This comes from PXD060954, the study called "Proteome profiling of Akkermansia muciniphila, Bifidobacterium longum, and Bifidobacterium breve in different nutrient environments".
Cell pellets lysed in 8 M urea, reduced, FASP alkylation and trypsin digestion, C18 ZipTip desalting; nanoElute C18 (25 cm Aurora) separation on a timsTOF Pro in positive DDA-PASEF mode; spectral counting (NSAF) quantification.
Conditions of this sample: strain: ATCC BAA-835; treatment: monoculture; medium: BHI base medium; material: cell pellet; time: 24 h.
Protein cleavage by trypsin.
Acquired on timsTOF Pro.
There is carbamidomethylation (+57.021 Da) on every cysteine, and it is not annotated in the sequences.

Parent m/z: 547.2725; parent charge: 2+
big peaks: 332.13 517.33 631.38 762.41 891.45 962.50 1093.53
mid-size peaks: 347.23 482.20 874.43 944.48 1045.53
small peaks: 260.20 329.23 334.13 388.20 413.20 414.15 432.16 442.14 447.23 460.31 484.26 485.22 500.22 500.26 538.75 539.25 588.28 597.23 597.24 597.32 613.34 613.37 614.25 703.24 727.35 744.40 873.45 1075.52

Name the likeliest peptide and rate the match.
MAEMNGISLK
How sure: 99%

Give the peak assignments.
y2+ 260.20; y3+ 347.23; y4+ 460.31; y5+ 517.33; y6+ 631.38; y7+ 762.41; y8+ 891.45; y9+ 962.50; b3+ 332.13; y6-H2O+ 613.37; y7-H2O+ 744.40; y8-H2O+ 873.45; y8-NH3+ 874.43; y9-H2O+ 944.48; parent-NH3++ 538.75; parent+ 1093.53